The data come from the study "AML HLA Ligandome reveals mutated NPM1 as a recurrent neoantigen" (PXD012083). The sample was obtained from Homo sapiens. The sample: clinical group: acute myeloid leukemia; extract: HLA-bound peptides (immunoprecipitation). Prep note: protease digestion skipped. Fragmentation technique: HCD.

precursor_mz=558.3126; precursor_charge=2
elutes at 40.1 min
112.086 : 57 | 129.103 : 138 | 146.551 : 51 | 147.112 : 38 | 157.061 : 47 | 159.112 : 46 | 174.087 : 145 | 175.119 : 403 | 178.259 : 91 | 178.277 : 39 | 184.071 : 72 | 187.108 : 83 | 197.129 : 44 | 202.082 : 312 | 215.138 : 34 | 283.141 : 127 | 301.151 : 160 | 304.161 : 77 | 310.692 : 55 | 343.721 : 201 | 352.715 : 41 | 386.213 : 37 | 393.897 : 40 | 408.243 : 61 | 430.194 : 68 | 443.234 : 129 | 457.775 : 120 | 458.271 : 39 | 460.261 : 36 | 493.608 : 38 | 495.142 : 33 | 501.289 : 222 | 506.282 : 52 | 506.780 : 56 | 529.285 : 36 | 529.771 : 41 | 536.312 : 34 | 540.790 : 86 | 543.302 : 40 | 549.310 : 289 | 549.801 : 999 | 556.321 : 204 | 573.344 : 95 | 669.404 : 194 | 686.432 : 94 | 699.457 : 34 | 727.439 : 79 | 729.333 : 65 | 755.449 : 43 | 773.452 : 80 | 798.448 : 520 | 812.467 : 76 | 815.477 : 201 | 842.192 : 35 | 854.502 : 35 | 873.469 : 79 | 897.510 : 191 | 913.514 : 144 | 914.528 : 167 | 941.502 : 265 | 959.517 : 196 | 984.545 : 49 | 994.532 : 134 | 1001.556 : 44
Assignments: 112.086 (imm. R-NH3), 159.112 (SV-CO internal), 174.087 (a2), 175.119 (y1), 184.071 (b2-H2O), 187.108 (SV internal), 202.082 (b2), 283.141 (b3-H2O), 301.151 (b3), 304.161 (y2), 343.721 (y5²⁺), 408.243 (y6²⁺), 430.194 (b4), 443.234 (y3-NH3), 457.775 (y7²⁺), 460.261 (y3), 501.289 (y8²⁺), 549.310 (prec-H2O²⁺), 549.801 (prec-NH3²⁺), 556.321 (y4-NH3), 573.344 (y4), 669.404 (y5-NH3), 686.432 (y5), 798.448 (y6-NH3), 812.467 (b7), 815.477 (y6), 897.510 (y7-NH3), 913.514 (a8), 914.528 (y7), 941.502 (b8), 984.545 (y8-NH3), 1001.556 (y8)
Leading candidate: NSVELIRER - 99%
Modifications: none; Monoisotopic mass: 1114.6095 Da; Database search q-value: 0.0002; Precursor neutral mass: 1114.611 Da